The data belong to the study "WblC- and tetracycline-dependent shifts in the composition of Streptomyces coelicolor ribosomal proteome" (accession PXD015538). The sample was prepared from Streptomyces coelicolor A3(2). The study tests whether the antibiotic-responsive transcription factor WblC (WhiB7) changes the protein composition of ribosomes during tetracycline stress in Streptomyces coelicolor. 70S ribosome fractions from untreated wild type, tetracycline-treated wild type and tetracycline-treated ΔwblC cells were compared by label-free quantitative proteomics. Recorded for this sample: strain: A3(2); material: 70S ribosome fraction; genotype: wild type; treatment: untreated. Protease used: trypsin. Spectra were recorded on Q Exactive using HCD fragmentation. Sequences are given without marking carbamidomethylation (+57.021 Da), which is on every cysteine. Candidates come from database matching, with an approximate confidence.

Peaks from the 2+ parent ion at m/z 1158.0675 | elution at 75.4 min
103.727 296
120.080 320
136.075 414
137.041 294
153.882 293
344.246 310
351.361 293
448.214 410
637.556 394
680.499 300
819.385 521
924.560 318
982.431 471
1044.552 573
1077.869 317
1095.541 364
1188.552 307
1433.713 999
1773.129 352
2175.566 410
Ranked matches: {"AAYAAAFSEPQILYSGAIGDGSR": 0.60}
Fragment ions:
  120.08 immonium F
  136.08 immonium Y
  448.21 b5
  819.39 y9
  1095.54 y11
  1433.71 y14